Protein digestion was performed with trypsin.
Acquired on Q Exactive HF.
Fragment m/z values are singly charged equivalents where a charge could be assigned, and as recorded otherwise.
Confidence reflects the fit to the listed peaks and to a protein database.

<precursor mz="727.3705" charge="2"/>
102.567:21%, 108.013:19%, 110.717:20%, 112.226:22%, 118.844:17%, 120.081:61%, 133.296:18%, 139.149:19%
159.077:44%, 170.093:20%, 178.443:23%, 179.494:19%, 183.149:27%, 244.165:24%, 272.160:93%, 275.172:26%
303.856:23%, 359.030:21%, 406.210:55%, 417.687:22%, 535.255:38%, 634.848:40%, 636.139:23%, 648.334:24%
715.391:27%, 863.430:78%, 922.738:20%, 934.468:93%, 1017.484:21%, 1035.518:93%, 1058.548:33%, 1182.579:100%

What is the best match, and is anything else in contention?
TGIFTATNIEMQK
Match probability: 99%

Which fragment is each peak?
- y10+, 1182.579
- b3+, 272.160
- y9+, 1035.518
- y8+, 934.468
- y7+, 863.430
- imm(F), 120.081
- y3+, 406.210
- b2+, 159.077
- y4+, 535.255
- y2+, 275.172
- y5+, 648.334
- a3+, 244.165

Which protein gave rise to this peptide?
Uncharacterized protein (NVIE_016740, A0A060HS03), residues 545 to 557.

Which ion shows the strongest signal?
Ion: y10+. m/z: 1182.579. Corresponds to the last 10 residues (FTATNIEMQK), charge 1+.